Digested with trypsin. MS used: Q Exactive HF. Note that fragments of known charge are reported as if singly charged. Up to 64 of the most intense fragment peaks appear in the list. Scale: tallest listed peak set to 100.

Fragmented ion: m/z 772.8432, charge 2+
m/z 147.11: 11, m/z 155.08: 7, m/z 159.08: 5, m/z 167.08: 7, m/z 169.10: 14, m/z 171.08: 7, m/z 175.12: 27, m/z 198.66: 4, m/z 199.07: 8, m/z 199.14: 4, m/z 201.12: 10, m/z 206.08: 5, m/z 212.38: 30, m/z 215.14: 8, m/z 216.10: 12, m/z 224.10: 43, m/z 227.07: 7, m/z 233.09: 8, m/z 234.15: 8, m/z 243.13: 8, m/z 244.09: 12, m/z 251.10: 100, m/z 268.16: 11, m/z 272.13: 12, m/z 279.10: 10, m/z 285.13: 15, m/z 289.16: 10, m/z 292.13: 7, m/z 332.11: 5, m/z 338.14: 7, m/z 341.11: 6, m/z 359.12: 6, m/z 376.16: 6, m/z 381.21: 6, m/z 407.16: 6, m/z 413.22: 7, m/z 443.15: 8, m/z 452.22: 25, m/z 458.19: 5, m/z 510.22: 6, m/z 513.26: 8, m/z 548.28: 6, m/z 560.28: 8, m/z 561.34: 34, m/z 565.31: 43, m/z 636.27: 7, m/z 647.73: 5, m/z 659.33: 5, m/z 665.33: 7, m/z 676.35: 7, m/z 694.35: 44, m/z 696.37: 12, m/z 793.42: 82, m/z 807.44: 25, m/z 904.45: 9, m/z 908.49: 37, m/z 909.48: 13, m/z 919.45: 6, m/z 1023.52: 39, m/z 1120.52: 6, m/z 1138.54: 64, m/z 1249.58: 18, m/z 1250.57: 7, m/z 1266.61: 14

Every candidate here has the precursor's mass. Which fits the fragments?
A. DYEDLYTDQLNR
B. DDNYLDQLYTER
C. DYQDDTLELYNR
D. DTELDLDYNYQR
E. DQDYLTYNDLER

Best fit: C
Totals of matched b and y ions: 4 for A, 1 for B, 12 for C, 1 for D and 4 for E.

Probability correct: 0.99
What each peak is: 175.12 y1 | 215.14 internal-TL | 216.10 internal-QD-CO | 243.13 internal-LE | 244.09 internal-QD | 251.10 a2 | 272.13 y2-NH3 | 279.10 b2 | 289.16 y2 | 292.13 internal-YQ | 332.11 internal-DDT | 407.16 b3 | 452.22 y3 | 548.28 y4-NH3 | 565.31 y4 | 676.35 y5-H2O | 694.35 y5 | 807.44 y6 | 908.49 y7 | 1023.52 y8 | 1120.52 y9-H2O | 1138.54 y9 | 1249.58 y10-NH3 | 1266.61 y10